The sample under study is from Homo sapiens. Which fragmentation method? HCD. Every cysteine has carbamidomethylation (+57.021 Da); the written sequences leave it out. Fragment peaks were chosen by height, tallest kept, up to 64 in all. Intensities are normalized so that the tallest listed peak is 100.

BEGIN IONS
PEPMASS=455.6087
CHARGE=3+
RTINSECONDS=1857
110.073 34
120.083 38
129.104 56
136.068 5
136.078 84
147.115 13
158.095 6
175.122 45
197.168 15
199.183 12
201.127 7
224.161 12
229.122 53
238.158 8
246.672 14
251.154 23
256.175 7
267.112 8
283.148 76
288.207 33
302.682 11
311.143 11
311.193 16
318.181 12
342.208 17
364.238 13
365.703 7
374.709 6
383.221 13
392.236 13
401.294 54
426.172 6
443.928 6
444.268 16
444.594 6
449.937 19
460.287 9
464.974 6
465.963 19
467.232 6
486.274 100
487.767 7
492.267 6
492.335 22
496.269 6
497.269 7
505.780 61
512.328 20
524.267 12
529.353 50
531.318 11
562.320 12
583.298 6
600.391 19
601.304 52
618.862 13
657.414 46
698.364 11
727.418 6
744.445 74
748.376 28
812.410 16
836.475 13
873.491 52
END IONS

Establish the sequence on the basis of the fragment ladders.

The precursor m/z of 455.6087 at charge 3+ translates to a neutral mass of 1363.804 Da.

y series, C-terminal end first, starting from the mass of water plus a proton (19.018):
y1 175.122: +156.104 = R
y2 288.207: +113.085 = L/I
y3 401.294: +113.087 = L/I
y4 529.353: +128.059 = Q
y5 600.391: +71.038 = A
y6 657.414: +57.023 = G
y7 744.445: +87.031 = S
y8 873.491: +129.046 = E
Remainder from the last y ion to MH+: 491.32 = unidentified residues

Reading from the N-terminal end, the b series starts at a proton (1.007):
b? 492.335: +491.328 = unidentified residues
b? 836.475: +344.140 = unidentified residues

Result: <491.328>ESGAQLLR, incomplete where a mass is shown. L stands for leucine or isoleucine, which have the same mass.

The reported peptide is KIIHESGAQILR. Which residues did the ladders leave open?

491.328: KIIH, 491.322 by calculation
Its calculated mass is 1363.794 Da, and the precursor gives 1363.804.

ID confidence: confident, 99%
Assigned peaks: 175.122 [y1]; 288.207 [y2]; 401.294 [y3]; 529.353 [y4]; 600.391 [y5]; 657.414 [y6]; 744.445 [y7]; 873.491 [y8]; 505.780 [y9++]; 562.320 [y10++]; 618.862 [y11++]; 492.335 [b4]; 246.672 [b4++]; 311.193 [b5++]; 383.221 [b7++]; 836.475 [b8]; 158.095 [y1-NH3]; 512.328 [y4-NH3]; 727.418 [y7-NH3]; 497.269 [y9-NH3++]; 238.158 [b4-NH3++]; 302.682 [b5-NH3++]; 374.709 [b7-NH3++]; 449.937 [precursor-NH3+++]; 251.154 [internal IH]; 267.112 [internal HE]; 364.238 [internal IIH]; 467.232 [internal IHES]; 110.073 [H immonium]